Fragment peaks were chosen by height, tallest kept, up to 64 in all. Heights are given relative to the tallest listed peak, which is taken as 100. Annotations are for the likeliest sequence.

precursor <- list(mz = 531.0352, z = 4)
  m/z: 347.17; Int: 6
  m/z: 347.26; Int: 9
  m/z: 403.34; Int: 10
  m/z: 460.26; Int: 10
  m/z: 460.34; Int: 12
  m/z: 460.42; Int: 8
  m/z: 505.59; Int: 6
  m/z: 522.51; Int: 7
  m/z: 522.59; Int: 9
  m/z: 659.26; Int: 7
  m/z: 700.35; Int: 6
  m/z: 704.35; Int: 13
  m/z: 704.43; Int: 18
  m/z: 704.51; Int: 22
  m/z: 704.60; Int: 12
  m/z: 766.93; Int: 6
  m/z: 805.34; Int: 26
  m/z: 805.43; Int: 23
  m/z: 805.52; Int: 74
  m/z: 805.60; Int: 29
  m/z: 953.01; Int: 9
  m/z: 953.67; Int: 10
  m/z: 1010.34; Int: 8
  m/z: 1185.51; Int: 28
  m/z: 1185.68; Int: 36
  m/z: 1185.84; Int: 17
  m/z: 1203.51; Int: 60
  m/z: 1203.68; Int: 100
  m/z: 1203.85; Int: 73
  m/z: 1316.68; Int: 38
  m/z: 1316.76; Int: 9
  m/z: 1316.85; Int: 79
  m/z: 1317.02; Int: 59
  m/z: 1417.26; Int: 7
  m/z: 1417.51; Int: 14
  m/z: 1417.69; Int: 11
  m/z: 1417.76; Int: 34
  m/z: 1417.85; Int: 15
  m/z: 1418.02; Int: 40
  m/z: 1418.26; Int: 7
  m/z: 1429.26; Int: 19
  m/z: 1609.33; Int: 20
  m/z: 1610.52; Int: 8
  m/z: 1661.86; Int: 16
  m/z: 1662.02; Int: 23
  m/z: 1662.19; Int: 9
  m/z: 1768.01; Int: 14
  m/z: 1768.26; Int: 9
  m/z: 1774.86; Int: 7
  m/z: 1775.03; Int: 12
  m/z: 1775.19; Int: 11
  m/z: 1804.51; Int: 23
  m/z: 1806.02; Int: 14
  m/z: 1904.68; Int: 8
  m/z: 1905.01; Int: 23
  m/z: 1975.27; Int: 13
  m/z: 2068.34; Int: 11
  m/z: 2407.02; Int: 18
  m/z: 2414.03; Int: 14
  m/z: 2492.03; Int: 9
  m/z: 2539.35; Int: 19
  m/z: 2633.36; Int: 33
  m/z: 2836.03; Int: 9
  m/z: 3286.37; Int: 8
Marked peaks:
347.26: y3
460.34: y4
704.51: y6
805.52: y7
403.34: y7++
1203.68: b12
1316.85: b13
1418.02: b14
766.93: b15++
1662.02: b16
1775.03: b17
1975.27: b19
1768.01: y17-H2O
1905.01: y18-H2O
953.01: y18-H2O++
1185.68: b12-H2O
700.35: b14-H2O++
ID: VVHGGEISHSSIITDEILSK (probable, 90%)
Modifications: none
Error: +0.2 ppm
Share of listed intensity explained: 37%
Bond coverage: 7 of 19
Observed mass: 2120.112 Da

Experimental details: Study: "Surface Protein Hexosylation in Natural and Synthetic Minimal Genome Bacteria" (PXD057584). Organisms in this study: Mycoplasmoides genitalium G37 and Mycoplasma mycoides subsp. capri str. GM12. Enzymatic digestion was performed using trypsin. MS/MS acquired on LTQ Orbitrap Velos Pro. Fragment tolerance: 0.5 m/z.